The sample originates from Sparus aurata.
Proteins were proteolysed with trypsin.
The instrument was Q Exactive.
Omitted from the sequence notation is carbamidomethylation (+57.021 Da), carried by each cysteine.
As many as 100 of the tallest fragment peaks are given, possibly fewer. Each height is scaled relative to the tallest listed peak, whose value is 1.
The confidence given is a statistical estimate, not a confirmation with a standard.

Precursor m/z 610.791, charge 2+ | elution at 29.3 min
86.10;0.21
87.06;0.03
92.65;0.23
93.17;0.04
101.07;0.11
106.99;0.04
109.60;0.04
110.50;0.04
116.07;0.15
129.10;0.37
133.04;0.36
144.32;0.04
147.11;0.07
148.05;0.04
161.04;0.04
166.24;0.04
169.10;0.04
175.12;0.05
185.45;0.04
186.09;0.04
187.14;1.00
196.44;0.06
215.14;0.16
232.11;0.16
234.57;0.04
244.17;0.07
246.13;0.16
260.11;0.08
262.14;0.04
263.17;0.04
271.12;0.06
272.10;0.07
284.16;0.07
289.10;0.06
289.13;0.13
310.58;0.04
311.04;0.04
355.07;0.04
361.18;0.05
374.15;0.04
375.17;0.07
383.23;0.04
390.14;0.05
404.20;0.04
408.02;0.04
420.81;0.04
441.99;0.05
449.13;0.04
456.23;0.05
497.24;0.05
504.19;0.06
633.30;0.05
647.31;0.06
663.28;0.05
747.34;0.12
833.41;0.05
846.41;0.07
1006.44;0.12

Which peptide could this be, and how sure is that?
TICVNTGACKP
Confidence: secure, 99%

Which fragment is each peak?
86.10 (L/I immonium), 87.06 (N immonium), 116.07 (y1), 133.04 (C(cam) immonium), 187.14 (a2), 215.14 (b2), 244.17 (y2), 289.10 (int GAC), 374.15 (int CVN), 375.17 (b3), 390.14 (int TGAC), 404.20 (y3), 456.23 (b4-H2O), 633.30 (y6), 747.34 (y7), 846.41 (y8), 1006.44 (y9)

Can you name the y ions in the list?
y1, y2, y3, y6, y7, y8 and y9.

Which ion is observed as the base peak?
The peak at m/z 187.14 is assigned to a2, which represents the first 2 residues (TI), charge 1+, minus CO.

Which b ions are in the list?
b2 and b3.